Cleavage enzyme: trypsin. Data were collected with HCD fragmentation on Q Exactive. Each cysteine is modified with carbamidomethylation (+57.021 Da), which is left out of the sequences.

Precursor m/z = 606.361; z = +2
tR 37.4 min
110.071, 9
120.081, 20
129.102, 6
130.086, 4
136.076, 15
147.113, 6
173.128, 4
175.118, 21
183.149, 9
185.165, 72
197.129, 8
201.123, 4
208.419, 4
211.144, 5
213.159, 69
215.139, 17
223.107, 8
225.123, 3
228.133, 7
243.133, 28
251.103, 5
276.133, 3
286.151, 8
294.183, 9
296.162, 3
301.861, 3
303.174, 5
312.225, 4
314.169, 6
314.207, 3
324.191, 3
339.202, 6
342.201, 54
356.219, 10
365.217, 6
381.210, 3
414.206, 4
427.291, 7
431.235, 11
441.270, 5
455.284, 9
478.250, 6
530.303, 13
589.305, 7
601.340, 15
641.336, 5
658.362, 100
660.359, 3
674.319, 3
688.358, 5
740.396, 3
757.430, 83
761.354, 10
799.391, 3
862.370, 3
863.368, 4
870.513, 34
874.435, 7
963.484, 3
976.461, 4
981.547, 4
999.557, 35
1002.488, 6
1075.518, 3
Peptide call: VLEIVGAVQQR [99%]
Modifications: none
Chemical formula: C53H94N16O16
Explained intensity: 74%
Bonds covered: 9 of 10
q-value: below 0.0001
Peak identities:
175.118 → y(1)
303.174 → y(2)
431.235 → y(3)
530.303 → y(4)
601.340 → y(5)
658.362 → y(6)
757.430 → y(7)
870.513 → y(8)
999.557 → y(9)
213.159 → b(2)
342.201 → b(3)
455.284 → b(4)
286.151 → y(2)-NH3
414.206 → y(3)-NH3
641.336 → y(6)-NH3
740.396 → y(7)-NH3
981.547 → y(9)-H2O
324.191 → b(3)-H2O
185.165 → a(2)
314.207 → a(3)
427.291 → a(4)
215.139 → internal LE-CO
225.123 → internal LE-H2O
228.133 → internal VQ
243.133 → internal LE
356.219 → internal LEI